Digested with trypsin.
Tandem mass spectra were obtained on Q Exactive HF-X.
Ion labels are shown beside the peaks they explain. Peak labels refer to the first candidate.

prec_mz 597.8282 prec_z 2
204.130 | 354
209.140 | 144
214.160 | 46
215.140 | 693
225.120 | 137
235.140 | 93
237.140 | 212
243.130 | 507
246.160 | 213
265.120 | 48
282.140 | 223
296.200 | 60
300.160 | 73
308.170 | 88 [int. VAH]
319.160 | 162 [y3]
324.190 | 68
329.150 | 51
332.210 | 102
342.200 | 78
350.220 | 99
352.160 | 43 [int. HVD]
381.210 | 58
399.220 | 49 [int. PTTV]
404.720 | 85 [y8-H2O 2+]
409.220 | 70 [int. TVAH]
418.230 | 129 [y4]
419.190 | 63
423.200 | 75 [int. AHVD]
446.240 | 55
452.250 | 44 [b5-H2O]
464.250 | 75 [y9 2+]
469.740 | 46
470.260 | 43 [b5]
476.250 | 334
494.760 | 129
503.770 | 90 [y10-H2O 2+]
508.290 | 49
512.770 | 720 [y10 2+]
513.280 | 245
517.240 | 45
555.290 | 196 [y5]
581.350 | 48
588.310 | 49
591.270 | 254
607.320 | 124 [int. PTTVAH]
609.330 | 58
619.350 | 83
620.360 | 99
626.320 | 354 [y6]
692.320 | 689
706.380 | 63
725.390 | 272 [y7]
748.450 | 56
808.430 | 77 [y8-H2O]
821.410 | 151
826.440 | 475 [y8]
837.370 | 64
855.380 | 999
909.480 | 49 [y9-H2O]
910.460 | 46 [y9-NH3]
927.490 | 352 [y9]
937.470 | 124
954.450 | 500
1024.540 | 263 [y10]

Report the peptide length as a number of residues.
The peptide is 12 residues long.

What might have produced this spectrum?
1. GLPTTVAHVDGK	0.99

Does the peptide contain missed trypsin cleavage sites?
None.